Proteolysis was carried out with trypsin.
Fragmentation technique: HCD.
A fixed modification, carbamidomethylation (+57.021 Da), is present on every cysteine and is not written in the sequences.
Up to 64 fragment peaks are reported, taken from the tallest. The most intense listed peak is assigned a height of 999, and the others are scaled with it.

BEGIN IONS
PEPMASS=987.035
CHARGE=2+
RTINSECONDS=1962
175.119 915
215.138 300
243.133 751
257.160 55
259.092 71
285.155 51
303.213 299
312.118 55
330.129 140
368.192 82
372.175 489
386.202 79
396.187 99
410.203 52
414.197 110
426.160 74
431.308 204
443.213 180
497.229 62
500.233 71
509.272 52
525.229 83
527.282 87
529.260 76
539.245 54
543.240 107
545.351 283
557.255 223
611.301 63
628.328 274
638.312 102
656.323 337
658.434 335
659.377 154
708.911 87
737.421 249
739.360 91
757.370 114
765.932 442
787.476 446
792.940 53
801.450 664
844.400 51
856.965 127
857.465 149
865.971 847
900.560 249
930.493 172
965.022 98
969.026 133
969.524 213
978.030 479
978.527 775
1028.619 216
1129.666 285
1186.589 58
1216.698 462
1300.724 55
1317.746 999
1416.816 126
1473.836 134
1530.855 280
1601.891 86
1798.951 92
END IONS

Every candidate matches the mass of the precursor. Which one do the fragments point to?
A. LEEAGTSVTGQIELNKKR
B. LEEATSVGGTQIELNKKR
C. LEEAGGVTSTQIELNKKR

C; LEEAGGVTSTQIELNKKR. b and y ion matches: 22 for A, 21 for B and 32 for C.

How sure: 99%
Peak annotations: y1 at 175.12; a2 at 215.14; b2 at 243.13; int EE at 259.09; int AGGV at 285.16; y2 at 303.21; int EEA-H2O at 312.12; int EEA at 330.13; b3 at 372.18; y3 at 431.31; b4 at 443.21; b5 at 500.23; a6 at 529.26; b6-H2O at 539.25; y4 at 545.35; b6 at 557.26; a7 at 628.33; b7-H2O at 638.31; b7 at 656.32; y5 at 658.43; y11 2+ at 659.38; y12 2+ at 708.91; y13 2+ at 737.42; b8-H2O at 739.36; b8 at 757.37; y14 2+ at 765.93; y6 at 787.48; y15-NH3 2+ at 792.94; y15 2+ at 801.45; b9 at 844.40; y16-H2O 2+ at 856.97; y16-NH3 2+ at 857.47; y16 2+ at 865.97; y7 at 900.56; y17 2+ at 930.49; precursor-H2O 2+ at 978.03; precursor-NH3 2+ at 978.53; y8 at 1028.62; y9 at 1129.67; b12 at 1186.59; y10 at 1216.70; y11-NH3 at 1300.72; y11 at 1317.75; y12 at 1416.82; y13 at 1473.84; y14 at 1530.86; y15 at 1601.89; b17 at 1798.95